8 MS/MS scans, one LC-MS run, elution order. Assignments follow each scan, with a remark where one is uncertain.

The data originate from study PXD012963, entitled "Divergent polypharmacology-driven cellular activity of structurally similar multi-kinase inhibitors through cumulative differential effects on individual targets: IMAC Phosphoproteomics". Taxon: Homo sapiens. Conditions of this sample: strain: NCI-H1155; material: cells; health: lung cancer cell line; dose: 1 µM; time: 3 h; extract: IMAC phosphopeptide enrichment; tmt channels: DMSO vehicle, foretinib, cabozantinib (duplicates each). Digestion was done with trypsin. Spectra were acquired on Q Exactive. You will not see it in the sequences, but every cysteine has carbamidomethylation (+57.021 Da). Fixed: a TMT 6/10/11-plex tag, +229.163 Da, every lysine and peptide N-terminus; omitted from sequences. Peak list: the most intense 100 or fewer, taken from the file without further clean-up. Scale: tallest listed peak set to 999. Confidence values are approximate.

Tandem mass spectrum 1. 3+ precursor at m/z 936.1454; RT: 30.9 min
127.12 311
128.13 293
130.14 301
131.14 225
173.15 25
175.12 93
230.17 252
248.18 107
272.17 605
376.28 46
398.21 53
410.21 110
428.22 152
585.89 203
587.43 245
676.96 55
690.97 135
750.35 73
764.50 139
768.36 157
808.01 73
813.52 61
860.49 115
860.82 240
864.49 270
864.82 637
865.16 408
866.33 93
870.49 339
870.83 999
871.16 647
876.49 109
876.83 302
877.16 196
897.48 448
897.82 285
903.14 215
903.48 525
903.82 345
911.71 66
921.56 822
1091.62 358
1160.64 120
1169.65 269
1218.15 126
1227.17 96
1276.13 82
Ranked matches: {"KPEKPLFSSAS[Phospho]PQDSS[Phospho]PR selected as M+1": "very likely, 85%", "KPEKPLFSSAS[Phospho]PQDS[Phospho]SPR selected as M+1": "long shot, 10%"}
The site of the modification is ambiguous.
Organism: Homo sapiens
Identified fragments (best match): 127.12 (reporter) | 128.13 (reporter) | 130.14 (reporter) | 131.14 (reporter) | 175.12 (y1) | 230.17 (intact tag) | 272.17 (y2) | 428.22 (y4-H3PO4) | 585.89 (b4++) | 587.43 (b1) | 690.97 (b6++) | 764.50 (b7++) | 768.36 (y7-H3PO4) | 808.01 (b8++) | 813.52 (b3) | 866.33 (y7) | 903.14 (prec-H3PO4+++) | 903.48 (prec-H3PO4+++ isotope) | 903.82 (prec-H3PO4+++ 2nd isotope) | 921.56 (b11-H3PO4++) | 1091.62 (b14-H3PO4++)

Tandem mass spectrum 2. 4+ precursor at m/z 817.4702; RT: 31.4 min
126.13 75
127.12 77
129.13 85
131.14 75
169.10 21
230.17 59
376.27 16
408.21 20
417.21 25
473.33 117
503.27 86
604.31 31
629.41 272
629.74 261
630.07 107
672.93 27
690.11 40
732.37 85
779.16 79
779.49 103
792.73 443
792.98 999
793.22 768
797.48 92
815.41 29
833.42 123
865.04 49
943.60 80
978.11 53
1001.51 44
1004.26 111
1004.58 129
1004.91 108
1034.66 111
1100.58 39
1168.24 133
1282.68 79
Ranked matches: {"GTDTQTPAVLS[Phospho]PSKTQATLKPK selected as M+1": "near certain, 98%"}
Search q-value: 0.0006
Organism: Homo sapiens
Identified fragments: 126.13 (reporter) | 127.12 (reporter) | 129.13 (reporter) | 131.14 (reporter) | 169.10 (internal PA) | 230.17 (intact tag) | 376.27 (y1) | 473.33 (y2) | 503.27 (b3) | 604.31 (b4) | 629.41 (y11+++) | 629.74 (y11+++ isotope) | 630.07 (y11+++ 2nd isotope) | 672.93 (y8++) | 732.37 (b5) | 792.73 (prec-H3PO4++++) | 792.98 (prec-H3PO4++++ isotope) | 793.22 (prec-H3PO4++++ 2nd isotope) | 815.41 (b6-H2O) | 833.42 (b6) | 943.60 (y11++) | 978.11 (y12-H3PO4++) | 1001.51 (b8) | 1034.66 (y13-H3PO4++) | 1100.58 (b9) | 1168.24 (y16-H3PO4++) | 1282.68 (b11-H3PO4)

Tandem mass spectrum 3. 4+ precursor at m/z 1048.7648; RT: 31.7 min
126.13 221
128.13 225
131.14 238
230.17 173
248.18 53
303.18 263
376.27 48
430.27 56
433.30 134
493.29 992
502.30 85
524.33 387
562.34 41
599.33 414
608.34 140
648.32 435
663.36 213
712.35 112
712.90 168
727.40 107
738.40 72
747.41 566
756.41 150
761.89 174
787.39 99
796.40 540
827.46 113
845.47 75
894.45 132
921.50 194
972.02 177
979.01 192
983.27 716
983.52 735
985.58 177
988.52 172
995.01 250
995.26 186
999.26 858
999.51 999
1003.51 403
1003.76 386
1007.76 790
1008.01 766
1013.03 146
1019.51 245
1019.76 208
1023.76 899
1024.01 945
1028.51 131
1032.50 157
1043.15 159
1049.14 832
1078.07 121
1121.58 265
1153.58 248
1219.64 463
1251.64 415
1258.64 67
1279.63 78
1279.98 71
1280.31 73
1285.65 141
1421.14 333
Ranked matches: {"SGKQGS[Phospho]PDQVS[Phospho]PVSEM[Oxidation]TSTSLYQDKQEGK selected as M+1": "very likely, 90%", "S[Phospho]GKQGSPDQVS[Phospho]PVSEM[Oxidation]TSTSLYQDKQEGK selected as M+1": "long shot, 5%"}
The site of the modification is ambiguous.
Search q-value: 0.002
Organism: Homo sapiens
Identified fragments (best match): 126.13 (reporter) | 128.13 (reporter) | 131.14 (reporter) | 230.17 (intact tag) | 376.27 (y1) | 430.27 (b4++) | 433.30 (y2) | 493.29 (b6-H3PO4++) | 524.33 (y5++) | 562.34 (y3) | 599.33 (b8-H3PO4++) | 648.32 (b8++) | 663.36 (b9-H3PO4++) | 712.35 (b9++) | 712.90 (b10-H3PO4++) | 727.40 (y8++) | 761.89 (b10++) | 796.40 (b11-H3PO4++) | 827.46 (y10++) | 894.45 (b13-H3PO4++) | 921.50 (y12++) | 972.02 (y13++) | 985.58 (b6-H3PO4) | 1121.58 (y16-CH4SO++) | 1153.58 (y16++) | 1219.64 (y18-CH4SO++) | 1251.64 (y18++)

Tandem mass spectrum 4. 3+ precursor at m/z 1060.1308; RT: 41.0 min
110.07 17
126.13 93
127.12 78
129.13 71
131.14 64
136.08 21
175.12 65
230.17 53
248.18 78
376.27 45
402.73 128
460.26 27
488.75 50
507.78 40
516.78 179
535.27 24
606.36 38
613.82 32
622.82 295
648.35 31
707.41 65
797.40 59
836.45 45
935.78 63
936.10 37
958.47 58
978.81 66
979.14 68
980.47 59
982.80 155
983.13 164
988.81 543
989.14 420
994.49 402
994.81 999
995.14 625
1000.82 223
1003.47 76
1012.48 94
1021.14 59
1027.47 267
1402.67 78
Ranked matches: {"TEARS[Phospho]SDEENGPPSS[Phospho]PDLDRIAASMR selected as M+1": "long shot, 35%", "TEARSS[Phospho]DEENGPPSS[Phospho]PDLDRIAASMR selected as M+1": "long shot, 30%", "TEARSSDEENGPPS[Phospho]S[Phospho]PDLDRIAASMR selected as M+1": "long shot, 10%", "T[Phospho]EARSSDEENGPPSS[Phospho]PDLDRIAASMR selected as M+1": "long shot, 5%"}
The site of the modification is ambiguous.
Identified fragments (best match): 126.13 (reporter) | 127.12 (reporter) | 129.13 (reporter) | 131.14 (reporter) | 175.12 (y1) | 230.17 (intact tag) | 402.73 (y7++) | 460.26 (b2) | 507.78 (y9-H2O++) | 516.78 (y9++) | 535.27 (y5) | 613.82 (y11-H2O++) | 622.82 (y11++) | 648.35 (y6) | 958.47 (b7-H3PO4) | 1012.48 (y19-H3PO4++)

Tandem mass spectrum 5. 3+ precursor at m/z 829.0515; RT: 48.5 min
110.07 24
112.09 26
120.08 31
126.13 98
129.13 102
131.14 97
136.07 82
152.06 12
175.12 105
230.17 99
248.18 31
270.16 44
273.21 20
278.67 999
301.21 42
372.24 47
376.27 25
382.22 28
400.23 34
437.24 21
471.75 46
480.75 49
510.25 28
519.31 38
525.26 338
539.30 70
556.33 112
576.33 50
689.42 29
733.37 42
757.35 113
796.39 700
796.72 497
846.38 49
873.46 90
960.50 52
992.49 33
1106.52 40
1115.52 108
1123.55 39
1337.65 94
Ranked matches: {"AAFGIS[Phospho]DSYVDGSSFDPQRR selected as M+1": "near certain, 98%"}
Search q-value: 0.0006
Organism: Homo sapiens
Identified fragments: 112.09 (Imm-R-NH3) | 120.08 (Imm-F) | 126.13 (reporter) | 129.13 (reporter) | 131.14 (reporter) | 136.07 (Imm-Y) | 175.12 (y1) | 230.17 (intact tag) | 270.16 (y4-NH3++) | 273.21 (a1) | 278.67 (y4++) | 301.21 (b1) | 372.24 (b2) | 382.22 (internal PQR) | 519.31 (b3) | 525.26 (y9++) | 539.30 (y4-NH3) | 556.33 (y4) | 576.33 (b4) | 689.42 (b5) | 757.35 (y13++) | 873.46 (b7-H3PO4) | 960.50 (b8-H3PO4) | 992.49 (y8) | 1123.55 (b9-H3PO4) | 1337.65 (b11-H3PO4)

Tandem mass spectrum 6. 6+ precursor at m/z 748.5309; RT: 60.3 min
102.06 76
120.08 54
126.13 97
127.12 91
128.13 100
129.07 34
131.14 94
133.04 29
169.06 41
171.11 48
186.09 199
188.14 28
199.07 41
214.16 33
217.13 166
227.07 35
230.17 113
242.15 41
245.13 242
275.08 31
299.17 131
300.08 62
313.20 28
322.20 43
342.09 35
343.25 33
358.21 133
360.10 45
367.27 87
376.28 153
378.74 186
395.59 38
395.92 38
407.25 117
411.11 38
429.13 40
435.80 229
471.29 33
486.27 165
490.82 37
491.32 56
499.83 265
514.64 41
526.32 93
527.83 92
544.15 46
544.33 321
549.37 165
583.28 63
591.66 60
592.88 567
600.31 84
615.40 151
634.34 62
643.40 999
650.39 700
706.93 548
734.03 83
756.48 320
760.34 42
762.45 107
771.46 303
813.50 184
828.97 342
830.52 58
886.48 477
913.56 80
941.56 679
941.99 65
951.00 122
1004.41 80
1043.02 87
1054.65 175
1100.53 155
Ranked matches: {"LGGSVLGQIPFLQNCEDEDS[Phospho]DEDDELDSVQHKK selected as M+2": "very likely, 90%"}
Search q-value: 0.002
Organism: Homo sapiens
Identified fragments: 102.06 (Imm-E) | 120.08 (Imm-F) | 126.13 (reporter) | 127.12 (reporter) | 128.13 (reporter) | 131.14 (reporter) | 133.04 (Imm-C(cam)) | 171.11 (internal LG) | 186.09 (internal GQ) | 214.16 (internal QI-CO) | 217.13 (internal PF-CO) | 230.17 (intact tag) | 242.15 (internal QI) | 245.13 (internal PF) | 275.08 (internal NC) | 299.17 (internal LGQ) | 342.09 (internal DED-H2O) | 343.25 (b1) | 358.21 (internal IPF) | 360.10 (internal DED) | 367.27 (y2++) | 376.28 (y1) | 395.59 (y6+++) | 395.92 (y6+++ isotope) | 435.80 (y3++) | 486.27 (internal QIPF) | 491.32 (y4-NH3++) | 499.83 (y4++) | 514.64 (y9+++) | 526.32 (b4-H2O) | 544.33 (b4) | 549.37 (y5++) | 592.88 (y6++) | 600.31 (internal PFLQN) | 615.40 (a5) | 634.34 (y12+++) | 643.40 (b5) | 650.39 (y7++) | 706.93 (y8++) | 756.48 (b6) | 762.45 (y9-H2O++) | 771.46 (y9++) | 813.50 (b7) | 828.97 (y10++) | 886.48 (y11++) | 941.56 (b8) | 951.00 (y12++) | 1054.65 (b9)

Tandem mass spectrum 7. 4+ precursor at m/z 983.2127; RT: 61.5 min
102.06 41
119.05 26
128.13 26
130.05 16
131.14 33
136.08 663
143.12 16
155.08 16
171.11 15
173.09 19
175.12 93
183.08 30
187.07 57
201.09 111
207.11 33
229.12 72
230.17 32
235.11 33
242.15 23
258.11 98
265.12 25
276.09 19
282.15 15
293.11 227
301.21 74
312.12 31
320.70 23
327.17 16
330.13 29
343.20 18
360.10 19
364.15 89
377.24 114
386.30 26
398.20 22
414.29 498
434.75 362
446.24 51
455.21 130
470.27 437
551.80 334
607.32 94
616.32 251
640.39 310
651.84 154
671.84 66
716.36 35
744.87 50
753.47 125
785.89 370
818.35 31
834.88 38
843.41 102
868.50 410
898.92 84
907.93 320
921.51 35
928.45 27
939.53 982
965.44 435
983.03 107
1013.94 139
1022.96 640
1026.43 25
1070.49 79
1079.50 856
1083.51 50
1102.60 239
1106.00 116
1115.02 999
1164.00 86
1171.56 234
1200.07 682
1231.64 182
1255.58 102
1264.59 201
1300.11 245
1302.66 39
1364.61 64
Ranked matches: {"AIPELDAYEAEGLALDDEDVEELTAS[Phospho]QREAAER selected as M+2": "very likely, 90%", "AIPELDAYEAEGLALDDEDVEELT[Phospho]ASQREAAER selected as M+2": "long shot, 5%"}
The site of the modification is ambiguous.
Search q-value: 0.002
Organism: Homo sapiens
Identified fragments (best match): 102.06 (Imm-E) | 128.13 (reporter) | 131.14 (reporter) | 136.08 (Imm-Y) | 143.12 (internal GL-CO) | 155.08 (internal TA-H2O) | 171.11 (internal GL) | 173.09 (internal TA) | 175.12 (y1) | 183.08 (internal EA-H2O) | 187.07 (internal DA) | 201.09 (internal EA) | 207.11 (internal AY-CO) | 229.12 (internal LD) | 230.17 (intact tag) | 235.11 (internal AY) | 242.15 (internal GLA) | 258.11 (internal AEG) | 265.12 (internal YE-CO) | 293.11 (internal YE) | 301.21 (b1) | 312.12 (internal EAE-H2O) | 330.13 (internal EAE) | 360.10 (internal DDE) | 364.15 (internal AYE) | 386.30 (a2) | 414.29 (b2) | 446.24 (y4) | 455.21 (internal PELD) | 607.32 (y11-H3PO4++) | 640.39 (b4) | 671.84 (y12-H3PO4++) | 753.47 (b5) | 785.89 (y14-H3PO4++) | 834.88 (y14++) | 843.41 (y15-H3PO4++) | 868.50 (b6) | 907.93 (y16-H3PO4++) | 939.53 (b7) | 965.44 (y17-H3PO4++) | 1022.96 (y18-H3PO4++) | 1026.43 (y8) | 1079.50 (y19-H3PO4++) | 1102.60 (b8) | 1115.02 (y20-H3PO4++) | 1164.00 (y20++) | 1171.56 (y21-H3PO4++) | 1200.07 (y22-H3PO4++) | 1231.64 (b9) | 1264.59 (y23-H3PO4++) | 1300.11 (y24-H3PO4++)

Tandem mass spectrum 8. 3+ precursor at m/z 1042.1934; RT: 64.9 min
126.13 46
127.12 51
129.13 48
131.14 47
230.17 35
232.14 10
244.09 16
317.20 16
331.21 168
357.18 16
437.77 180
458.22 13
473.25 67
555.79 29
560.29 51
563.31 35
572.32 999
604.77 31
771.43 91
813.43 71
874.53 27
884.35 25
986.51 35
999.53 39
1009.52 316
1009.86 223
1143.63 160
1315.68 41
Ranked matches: {"SSSS[Phospho]PELQTLQDILGDPGDKADVGR selected as M+1": "long shot, 35%", "SSS[Phospho]SPELQTLQDILGDPGDKADVGR selected as M+1": "long shot, 30%", "SS[Phospho]SSPELQTLQDILGDPGDKADVGR selected as M+1": "long shot, 20%"}
The site of the modification is ambiguous.
Organism: Homo sapiens
Identified fragments (best match): 126.13 (reporter) | 127.12 (reporter) | 129.13 (reporter) | 131.14 (reporter) | 230.17 (intact tag) | 232.14 (y2) | 244.09 (internal QD) | 317.20 (b1) | 331.21 (y3) | 357.18 (internal LQD) | 437.77 (y6++) | 458.22 (internal TLQD) | 473.25 (b3-H2O) | 560.29 (b4-H3PO4) | 563.31 (y9-H2O++) | 572.32 (y9++) | 771.43 (y13++) | 813.43 (internal PGDKAD) | 874.53 (y6) | 884.35 (b6) | 1143.63 (y9) | 1315.68 (y11)